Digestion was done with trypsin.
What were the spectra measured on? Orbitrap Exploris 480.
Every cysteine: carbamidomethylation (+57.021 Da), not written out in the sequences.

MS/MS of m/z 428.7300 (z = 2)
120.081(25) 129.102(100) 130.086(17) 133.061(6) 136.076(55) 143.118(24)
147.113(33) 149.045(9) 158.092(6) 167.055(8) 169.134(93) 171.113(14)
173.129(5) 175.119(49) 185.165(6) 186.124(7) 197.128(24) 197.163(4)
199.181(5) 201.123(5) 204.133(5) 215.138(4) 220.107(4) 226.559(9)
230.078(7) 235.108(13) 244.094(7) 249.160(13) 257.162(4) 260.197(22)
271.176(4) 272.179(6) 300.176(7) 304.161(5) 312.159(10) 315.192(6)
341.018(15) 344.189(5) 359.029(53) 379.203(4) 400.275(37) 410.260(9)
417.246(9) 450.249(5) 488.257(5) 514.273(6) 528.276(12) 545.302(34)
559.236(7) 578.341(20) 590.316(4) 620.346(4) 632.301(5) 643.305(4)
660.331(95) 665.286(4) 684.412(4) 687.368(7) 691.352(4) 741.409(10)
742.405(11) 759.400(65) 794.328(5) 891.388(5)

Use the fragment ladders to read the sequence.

With m/z 428.7300 and charge 2+, the precursor has a neutral mass of 855.445 Da.

Here is the y series, read from the C-terminus and starting from water plus a proton (19.018):
y1 175.119: +156.101 = R
y2 304.161: +129.042 = E
y3 417.246: +113.085 = L/I
y4 545.302: +128.056 = Q
y5 660.331: +115.029 = D
y6 759.400: +99.069 = V
Going from the last y ion to the whole peptide (MH+): 97.05 = P

The b series is read from the N-terminus and starts from a proton (1.007):
b2 197.128: +196.121 = a gap that fits P + V (order open)
b3 312.159: +115.031 = D

PVDQLER, calculated mass 855.445 Da, is the peptide that was matched. Telling L from I takes more than these masses.

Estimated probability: 0.99
Assignments: 175.119 (y1+), 304.161 (y2+), 417.246 (y3+), 545.302 (y4+), 660.331 (y5+), 759.400 (y6+), 197.128 (b2+), 312.159 (b3+), 158.092 (y1-NH3+), 528.276 (y4-NH3+), 643.305 (y5-NH3+), 169.134 (a2+)